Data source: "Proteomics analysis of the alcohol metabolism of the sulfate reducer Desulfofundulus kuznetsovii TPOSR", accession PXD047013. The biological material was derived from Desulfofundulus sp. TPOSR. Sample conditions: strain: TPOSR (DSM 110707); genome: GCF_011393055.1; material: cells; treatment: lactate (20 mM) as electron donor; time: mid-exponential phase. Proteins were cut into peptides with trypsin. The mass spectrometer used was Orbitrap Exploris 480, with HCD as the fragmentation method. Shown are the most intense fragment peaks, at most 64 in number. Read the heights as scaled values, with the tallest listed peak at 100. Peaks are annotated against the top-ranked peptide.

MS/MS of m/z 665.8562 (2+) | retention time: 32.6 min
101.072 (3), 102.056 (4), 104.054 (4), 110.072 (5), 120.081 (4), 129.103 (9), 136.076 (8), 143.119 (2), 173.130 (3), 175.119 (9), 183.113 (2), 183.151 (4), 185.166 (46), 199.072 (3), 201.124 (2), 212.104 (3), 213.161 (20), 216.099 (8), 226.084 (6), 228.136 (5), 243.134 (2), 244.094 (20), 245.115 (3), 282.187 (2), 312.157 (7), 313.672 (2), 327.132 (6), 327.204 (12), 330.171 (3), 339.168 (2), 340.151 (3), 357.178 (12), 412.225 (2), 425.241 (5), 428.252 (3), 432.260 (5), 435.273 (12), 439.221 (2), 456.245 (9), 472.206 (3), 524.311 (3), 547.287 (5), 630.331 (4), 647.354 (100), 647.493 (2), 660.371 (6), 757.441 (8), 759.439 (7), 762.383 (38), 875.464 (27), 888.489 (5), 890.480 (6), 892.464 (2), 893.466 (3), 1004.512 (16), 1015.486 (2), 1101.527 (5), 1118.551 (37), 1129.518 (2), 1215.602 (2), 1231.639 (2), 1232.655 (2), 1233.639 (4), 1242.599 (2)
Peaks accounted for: 102.056 is immonium E | 120.081 is immonium F | 175.119 is y1 | 185.166 is a2 | 213.161 is b2 | 216.099 is internal NE-CO | 226.084 is internal NE-H2O | 228.136 is internal LN | 243.134 is internal EI | 244.094 is internal NE | 327.204 is b3 | 339.168 is internal LNE-H2O | 357.178 is internal LNE | 428.252 is a4 | 435.273 is y3 | 439.221 is b4-NH3 | 456.245 is b4 | 472.206 is internal NEID | 630.331 is y5-NH3 | 647.354 is y5 | 762.383 is y6 | 875.464 is y7 | 1004.512 is y8 | 1101.527 is y9-NH3 | 1118.551 is y9 | 1231.639 is y10
Proposed peptide: VLNEIDPDFIR
Reliability: 0.99
Precursor error: +3.7 ppm
Cleavages seen: 8 of 10
Protein: Radical SAM superfamily protein (SAMN02745219_00382, A0A1M6BBW2)
Precursor neutral mass: 1329.698 Da
Stretches of unproven order: P7-D8, F9-I10